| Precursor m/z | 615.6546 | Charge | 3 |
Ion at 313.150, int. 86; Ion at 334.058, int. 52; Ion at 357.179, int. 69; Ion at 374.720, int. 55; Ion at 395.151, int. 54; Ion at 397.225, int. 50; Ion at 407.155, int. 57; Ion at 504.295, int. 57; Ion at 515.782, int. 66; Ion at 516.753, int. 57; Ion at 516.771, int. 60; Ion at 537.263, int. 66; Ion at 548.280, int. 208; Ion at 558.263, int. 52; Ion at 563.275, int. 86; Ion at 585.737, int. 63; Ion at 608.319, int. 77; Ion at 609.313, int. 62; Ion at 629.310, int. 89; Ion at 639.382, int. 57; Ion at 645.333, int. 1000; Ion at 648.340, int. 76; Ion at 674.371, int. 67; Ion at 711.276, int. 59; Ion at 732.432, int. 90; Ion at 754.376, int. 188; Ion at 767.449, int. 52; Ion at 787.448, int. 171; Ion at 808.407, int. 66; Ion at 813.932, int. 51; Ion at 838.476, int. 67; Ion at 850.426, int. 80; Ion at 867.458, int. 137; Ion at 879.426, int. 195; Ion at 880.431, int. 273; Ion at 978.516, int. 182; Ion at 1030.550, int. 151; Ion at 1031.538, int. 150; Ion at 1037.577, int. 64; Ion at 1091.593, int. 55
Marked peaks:
y5 548.28
y6 +P 645.33
y7 +Y 808.41
y8 +A 879.43
y9 +V 978.52
y10 +L 1091.59
b7 754.38
b8 +L 867.46
b10 +VA 1037.58
y15-H2O++ 813.93
b8-NH3 850.43
internal PTN 313.15
Proposed sequence: AEQPTNLLVAYPNSTAR (90%)
Mods: none; Calculated monoisotopic mass: 1843.9428 Da; Error: -0.5 ppm; Intensity explained: 50%; Backbone bonds with an ion: 6 of 16; From protein: RagB/SusD domain protein (Fjoh_2893, A5FFU9); Location: 264-280; Protein's organism: Flavobacterium johnsoniae; Neutral mass: 1843.942 Da

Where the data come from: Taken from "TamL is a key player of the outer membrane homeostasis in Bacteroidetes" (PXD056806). The biological source of the sample is Flavobacterium johnsoniae. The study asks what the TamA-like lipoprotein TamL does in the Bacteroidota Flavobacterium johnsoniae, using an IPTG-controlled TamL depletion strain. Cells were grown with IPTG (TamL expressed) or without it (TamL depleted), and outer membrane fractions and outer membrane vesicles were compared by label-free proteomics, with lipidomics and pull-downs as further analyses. Sample details: medium: CYE medium. Protease used: trypsin. Acquired on timsTOF Pro.